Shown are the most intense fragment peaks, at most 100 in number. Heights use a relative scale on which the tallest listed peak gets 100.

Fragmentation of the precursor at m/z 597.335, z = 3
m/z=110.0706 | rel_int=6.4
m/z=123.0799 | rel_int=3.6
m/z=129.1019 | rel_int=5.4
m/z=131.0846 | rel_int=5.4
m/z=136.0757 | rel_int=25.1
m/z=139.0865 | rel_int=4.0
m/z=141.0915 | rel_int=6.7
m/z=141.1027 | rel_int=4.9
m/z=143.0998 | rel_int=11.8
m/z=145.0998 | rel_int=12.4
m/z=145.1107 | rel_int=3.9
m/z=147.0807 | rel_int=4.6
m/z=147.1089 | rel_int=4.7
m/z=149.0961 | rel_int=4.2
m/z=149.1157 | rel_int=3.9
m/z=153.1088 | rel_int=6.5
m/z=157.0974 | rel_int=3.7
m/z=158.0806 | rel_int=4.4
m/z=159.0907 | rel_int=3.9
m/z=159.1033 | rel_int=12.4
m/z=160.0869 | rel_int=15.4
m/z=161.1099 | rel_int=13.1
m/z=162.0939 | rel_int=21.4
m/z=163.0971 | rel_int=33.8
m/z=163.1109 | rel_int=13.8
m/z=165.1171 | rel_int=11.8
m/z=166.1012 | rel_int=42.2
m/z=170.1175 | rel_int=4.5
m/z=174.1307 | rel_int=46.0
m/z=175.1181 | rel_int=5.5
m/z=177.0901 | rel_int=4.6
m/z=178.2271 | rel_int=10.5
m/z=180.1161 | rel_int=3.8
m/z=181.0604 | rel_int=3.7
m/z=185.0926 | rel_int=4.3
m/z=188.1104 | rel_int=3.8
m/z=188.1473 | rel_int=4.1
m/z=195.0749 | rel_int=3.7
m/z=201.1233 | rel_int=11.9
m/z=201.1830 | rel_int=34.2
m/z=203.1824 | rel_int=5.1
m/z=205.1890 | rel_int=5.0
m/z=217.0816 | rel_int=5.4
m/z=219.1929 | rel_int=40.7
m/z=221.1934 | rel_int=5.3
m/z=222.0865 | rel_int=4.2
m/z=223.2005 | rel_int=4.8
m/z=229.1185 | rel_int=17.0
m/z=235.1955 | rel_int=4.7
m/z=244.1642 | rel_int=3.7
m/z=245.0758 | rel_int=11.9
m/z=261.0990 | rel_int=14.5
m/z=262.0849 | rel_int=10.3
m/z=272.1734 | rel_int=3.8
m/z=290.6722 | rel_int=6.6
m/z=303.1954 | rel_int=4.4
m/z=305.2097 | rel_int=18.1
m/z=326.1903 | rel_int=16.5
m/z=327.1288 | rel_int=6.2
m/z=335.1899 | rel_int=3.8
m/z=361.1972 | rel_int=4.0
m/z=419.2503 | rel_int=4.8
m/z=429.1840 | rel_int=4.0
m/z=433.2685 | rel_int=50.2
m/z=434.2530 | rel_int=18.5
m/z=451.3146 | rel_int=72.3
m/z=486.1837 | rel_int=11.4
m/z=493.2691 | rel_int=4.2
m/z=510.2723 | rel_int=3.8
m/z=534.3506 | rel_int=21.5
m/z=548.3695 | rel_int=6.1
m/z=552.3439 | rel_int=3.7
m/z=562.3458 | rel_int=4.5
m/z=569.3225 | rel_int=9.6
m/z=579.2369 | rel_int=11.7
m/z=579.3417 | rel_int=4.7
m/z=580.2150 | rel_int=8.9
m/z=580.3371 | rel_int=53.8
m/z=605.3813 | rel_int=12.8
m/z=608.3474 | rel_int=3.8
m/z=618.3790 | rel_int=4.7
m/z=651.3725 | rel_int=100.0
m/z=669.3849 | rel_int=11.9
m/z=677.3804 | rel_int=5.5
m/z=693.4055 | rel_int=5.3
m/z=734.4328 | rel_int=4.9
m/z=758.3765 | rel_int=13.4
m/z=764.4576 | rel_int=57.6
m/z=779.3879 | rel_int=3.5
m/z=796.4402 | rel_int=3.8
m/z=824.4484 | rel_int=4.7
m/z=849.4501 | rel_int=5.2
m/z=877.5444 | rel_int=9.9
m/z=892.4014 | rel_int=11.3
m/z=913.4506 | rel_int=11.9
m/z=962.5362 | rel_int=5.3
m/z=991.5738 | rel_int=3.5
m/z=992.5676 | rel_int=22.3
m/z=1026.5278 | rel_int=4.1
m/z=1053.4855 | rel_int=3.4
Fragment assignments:
305.21: intact tag
433.27: b1
451.31: y1
534.35: y2-CH4SO
552.34: a2
580.34: b2
651.37: b3
669.38: y3
734.43: y4-CH4SO
764.46: b4
877.54: b5
913.45: y5
962.54: y6-CH4SO
992.57: b6
1026.53: y6
Call: [+304.2054]-QFAILDEAM[+15.9949]K[+304.2054]
Estimated probability: 0.99
Lower-ranked matches: none found
Share of listed intensity explained: 36%
From protein: Vitamin K-dependent protein S (PROS1, P07224)
Position in protein: 602-611
Taxon: Bos taurus
Precursor neutral mass: 1788.983 Da

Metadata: Sample from Bos taurus. Sample conditions: material: serum; extract: abundant protein depletion (ProteoMiner), tryptic peptides. The peptides come from proteins digested with trypsin. Fragment spectra were generated by HCD and measured on LTQ Orbitrap.